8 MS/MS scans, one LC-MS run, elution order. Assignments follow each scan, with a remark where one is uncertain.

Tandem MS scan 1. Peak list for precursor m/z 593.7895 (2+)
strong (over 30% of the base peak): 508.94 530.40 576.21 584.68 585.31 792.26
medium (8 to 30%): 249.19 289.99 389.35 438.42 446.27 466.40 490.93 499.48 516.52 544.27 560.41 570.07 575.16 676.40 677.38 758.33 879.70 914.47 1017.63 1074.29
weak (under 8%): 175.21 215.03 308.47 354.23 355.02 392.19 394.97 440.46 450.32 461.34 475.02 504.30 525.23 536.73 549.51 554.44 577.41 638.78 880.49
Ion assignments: 490.93 -> b10++; 508.94 -> y10++; 544.27 -> y11++; 549.51 -> y6; 584.68 -> p-H2O++; 677.38 -> y7; 792.26 -> y8; 879.70 -> b9 or y9
Possible identities:
1. VAHSDKPGSTST, 0.99
Chemical formula: C48H79N15O20
Monoisotopic mass: 1185.5626 Da
Observed mass: 1185.564 Da

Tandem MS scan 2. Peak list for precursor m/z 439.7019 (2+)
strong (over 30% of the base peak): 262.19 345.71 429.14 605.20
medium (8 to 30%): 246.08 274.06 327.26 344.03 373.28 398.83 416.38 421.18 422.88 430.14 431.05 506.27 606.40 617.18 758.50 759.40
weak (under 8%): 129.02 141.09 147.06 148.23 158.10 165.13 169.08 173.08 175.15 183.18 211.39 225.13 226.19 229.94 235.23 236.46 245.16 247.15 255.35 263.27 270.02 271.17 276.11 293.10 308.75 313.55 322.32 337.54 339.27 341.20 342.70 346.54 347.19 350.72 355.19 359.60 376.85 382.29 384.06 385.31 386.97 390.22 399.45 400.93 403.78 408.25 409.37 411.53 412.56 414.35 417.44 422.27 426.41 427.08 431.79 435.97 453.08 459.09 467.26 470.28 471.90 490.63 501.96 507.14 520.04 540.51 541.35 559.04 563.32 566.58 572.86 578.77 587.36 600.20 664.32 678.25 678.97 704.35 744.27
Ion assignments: 246.08 -> a2; 262.19 -> y2; 274.06 -> b2; 355.19 -> b3-H2O; 373.28 -> b3; 506.27 -> y4; 507.14 -> y4 M+1; 605.20 -> y5; 606.40 -> y5 M+1; 617.18 -> b5
Possible identities:
1. C[+71.0371]VVEDDK, 0.90
Observed mass: 877.389 Da

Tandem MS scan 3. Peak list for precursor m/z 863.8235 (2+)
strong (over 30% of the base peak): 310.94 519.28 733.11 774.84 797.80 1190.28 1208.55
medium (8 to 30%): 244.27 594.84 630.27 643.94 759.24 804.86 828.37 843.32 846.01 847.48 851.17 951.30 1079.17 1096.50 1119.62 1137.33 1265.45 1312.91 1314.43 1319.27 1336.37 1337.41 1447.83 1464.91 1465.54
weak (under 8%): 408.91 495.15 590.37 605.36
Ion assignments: 244.27 -> y2-H2O; 519.28 -> y5 or b6; 590.37 -> y6; 630.27 -> b7-H2O; 759.24 -> b8-H2O or y8-NH3; 951.30 -> b9; 1079.17 -> y10; 1119.62 -> b11-H2O; 1137.33 -> b11; 1208.55 -> y11; 1265.45 -> y12; 1336.37 -> y13; 1337.41 -> b13; 1465.54 -> b15
Possible identities:
1. TSDSAGEEC[+71.0371]DAAEGAEN, 0.90
Observed mass: 1725.632 Da

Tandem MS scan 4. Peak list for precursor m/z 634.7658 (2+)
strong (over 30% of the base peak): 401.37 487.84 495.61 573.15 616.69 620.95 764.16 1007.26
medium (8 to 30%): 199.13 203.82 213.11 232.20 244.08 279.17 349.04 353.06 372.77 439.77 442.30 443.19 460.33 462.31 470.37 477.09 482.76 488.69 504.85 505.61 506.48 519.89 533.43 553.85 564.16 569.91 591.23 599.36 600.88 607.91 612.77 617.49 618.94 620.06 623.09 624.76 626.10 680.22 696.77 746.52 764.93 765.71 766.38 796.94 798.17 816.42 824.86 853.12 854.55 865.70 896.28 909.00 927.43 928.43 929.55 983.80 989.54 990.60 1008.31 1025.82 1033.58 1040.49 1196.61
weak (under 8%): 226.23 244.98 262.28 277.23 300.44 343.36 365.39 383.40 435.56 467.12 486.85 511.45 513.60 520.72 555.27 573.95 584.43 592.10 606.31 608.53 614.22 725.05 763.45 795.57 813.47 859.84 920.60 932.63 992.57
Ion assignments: 213.11 -> y2; 244.08 -> b2-H2O; 262.28 -> b2; 349.04 -> b3; 401.37 -> y4; 477.09 -> a5; 487.84 -> y5; 591.23 -> y11++; 606.31 -> a6; 763.45 -> b7-H2O; 764.16 -> y7; 1007.26 -> y10; 1008.31 -> y10 M+1
Possible identities:
1. SC[+71.0371]SGVEFSTSGH, 0.80
2. none of these, 0.20
Observed mass: 1267.517 Da

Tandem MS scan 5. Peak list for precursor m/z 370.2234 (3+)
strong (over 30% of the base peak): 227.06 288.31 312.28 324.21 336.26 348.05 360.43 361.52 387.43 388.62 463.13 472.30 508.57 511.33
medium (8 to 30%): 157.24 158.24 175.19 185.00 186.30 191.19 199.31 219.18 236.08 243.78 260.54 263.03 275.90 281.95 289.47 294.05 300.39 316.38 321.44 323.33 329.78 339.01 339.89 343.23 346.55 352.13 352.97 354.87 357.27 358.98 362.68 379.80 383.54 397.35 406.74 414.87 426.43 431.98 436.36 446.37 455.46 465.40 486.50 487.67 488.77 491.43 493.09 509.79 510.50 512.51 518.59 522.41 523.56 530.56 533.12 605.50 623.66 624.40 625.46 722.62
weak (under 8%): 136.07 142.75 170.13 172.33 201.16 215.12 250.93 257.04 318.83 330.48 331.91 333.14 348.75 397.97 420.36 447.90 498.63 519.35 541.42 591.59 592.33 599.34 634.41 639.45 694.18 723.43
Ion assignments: 175.19 -> y1; 243.78 -> b4++; 263.03 -> y4++; 288.31 -> y2; 312.28 -> y5++; 387.43 -> y3; 426.43 -> y7++; 486.50 -> b4; 623.66 -> y5; 722.62 -> y6 or b6
Possible identities:
1. RTEVVHVIR, 0.40
2. none of these, 0.60
Observed mass: 1107.648 Da

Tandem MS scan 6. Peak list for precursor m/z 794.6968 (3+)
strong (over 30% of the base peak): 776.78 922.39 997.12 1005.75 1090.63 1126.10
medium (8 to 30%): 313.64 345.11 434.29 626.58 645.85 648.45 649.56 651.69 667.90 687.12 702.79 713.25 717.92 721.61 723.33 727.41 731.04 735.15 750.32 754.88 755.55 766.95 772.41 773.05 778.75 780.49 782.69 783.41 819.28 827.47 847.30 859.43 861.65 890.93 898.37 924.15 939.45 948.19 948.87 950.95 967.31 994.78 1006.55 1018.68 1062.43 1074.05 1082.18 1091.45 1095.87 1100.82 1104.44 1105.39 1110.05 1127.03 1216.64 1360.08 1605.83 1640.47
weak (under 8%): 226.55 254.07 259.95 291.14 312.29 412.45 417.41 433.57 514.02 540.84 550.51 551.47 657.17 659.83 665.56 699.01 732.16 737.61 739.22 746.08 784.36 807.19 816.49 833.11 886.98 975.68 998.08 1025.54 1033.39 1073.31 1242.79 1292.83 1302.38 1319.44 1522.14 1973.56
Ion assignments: 259.95 -> b3; 417.41 -> y3; 648.45 -> b12++; 657.17 -> y14++; 750.32 -> b14++ or b15-H3PO4++; 783.41 -> b7; 784.36 -> b7 M+1; 890.93 -> b17++; 922.39 -> b8-NH3; 939.45 -> b8; 1062.43 -> y20++; 1104.44 -> b22++; 1126.10 -> y22++
Possible identities:
1. MGANS[+79.9663]LERMGPAM[+15.9949]GPALGAGIER, 0.80
2. MGANS[+79.9663]LERM[+15.9949]GPAMGPALGAGIER, 0.05
3. none of these, 0.15
The doubt is over which residue is modified.
Observed mass: 2381.069 Da

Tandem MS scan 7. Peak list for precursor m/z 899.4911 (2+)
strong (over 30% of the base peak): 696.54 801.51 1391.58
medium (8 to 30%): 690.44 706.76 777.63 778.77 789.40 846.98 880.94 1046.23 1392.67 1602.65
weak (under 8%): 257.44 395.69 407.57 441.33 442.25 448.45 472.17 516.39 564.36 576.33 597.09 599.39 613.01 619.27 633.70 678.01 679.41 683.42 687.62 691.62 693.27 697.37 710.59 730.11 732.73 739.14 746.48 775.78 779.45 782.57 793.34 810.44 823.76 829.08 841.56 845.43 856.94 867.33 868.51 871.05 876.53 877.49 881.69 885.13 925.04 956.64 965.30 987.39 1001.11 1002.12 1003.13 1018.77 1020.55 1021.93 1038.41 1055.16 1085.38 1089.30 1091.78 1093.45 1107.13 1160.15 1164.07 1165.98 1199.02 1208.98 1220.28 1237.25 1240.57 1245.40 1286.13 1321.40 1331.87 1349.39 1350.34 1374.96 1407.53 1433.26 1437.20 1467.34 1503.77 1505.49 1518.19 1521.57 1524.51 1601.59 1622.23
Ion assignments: 576.33 -> y5; 690.44 -> b6; 691.62 -> b6 M+1; 1503.77 -> y13-H2O
Possible identities:
1. FQSLTIFLRDESVNK picked at isotope +1, 0.30
2. none of these, 0.70
Observed mass: 1796.968 Da (M+1 peak)

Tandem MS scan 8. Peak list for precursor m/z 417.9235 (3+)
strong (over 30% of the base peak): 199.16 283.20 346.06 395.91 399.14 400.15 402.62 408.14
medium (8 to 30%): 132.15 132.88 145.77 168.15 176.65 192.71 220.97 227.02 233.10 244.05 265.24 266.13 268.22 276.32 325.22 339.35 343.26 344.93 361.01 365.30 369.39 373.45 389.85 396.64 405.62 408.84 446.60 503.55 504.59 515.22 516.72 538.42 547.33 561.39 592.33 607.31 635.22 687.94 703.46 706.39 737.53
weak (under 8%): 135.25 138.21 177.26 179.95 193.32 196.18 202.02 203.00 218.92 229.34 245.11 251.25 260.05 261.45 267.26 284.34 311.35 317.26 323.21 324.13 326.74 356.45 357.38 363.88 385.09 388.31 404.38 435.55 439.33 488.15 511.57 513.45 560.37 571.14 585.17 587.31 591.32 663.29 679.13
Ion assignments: -
Possible identities: no peptide assigned
Observed mass: 1250.749 Da

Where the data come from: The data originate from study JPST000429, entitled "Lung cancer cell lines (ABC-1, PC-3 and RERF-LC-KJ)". Species of origin: Homo sapiens. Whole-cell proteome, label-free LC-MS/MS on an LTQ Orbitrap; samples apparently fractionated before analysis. Recorded for this sample: strain: RERF-LC-KJ; material: cells; health: lung adenocarcinoma. The sample was digested using trypsin. Acquisition: CID on LTQ Orbitrap. Fragment m/z values are accurate only to about 0.5.